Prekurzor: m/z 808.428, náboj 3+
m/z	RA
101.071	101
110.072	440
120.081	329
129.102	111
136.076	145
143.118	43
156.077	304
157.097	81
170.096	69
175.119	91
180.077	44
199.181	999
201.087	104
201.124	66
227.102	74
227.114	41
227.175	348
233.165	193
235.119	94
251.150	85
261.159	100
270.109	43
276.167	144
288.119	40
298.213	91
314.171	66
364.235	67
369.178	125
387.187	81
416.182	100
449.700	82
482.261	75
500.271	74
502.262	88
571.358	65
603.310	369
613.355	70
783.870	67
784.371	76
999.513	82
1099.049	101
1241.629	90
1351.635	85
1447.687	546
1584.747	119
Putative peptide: LIAESVIIHPGWEFLDTPETR, probability 0.90
PTMs: none; Elemental formula: C112H171N27O33; Intensity explained: 73%; Bonds covered: 9 of 20; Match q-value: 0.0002; Protein match: Complement C1s subcomponent (C1S, A0A9L0SXE9); Position in protein: 524-544; Stretches of unproven order: E4-V6, P10-D16, P18-E19
Ion assignments:
110.072 → immonium H
120.081 → immonium F
175.119 → y(1)
199.181 → a(2)
201.087 → internal-AE
227.102 → internal-PE
227.175 → b(2)
233.165 → internal-FL-CO
235.119 → internal-HP
251.150 → internal-IH
261.159 → internal-FL
270.109 → internal-AES-H2O
276.167 → y(2)
288.119 → internal-AES
298.213 → b(3)
314.171 → internal-IAE
364.235 → internal-IIH
387.187 → internal-AESV
502.262 → y(4)
603.310 → y(5)
613.355 → b(6)
783.870 → y(13)-H2O^2+
784.371 → y(13)-H2O^2+ isotope
1099.049 → y(19)^2+
1447.687 → y(12)
1584.747 → y(13)

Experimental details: The sample is from Equus caballus. The sample: material: synovial fluid; extract: ProteoMiner depleted. Proteins were digested with trypsin. Mass spectrometer used: Q Exactive.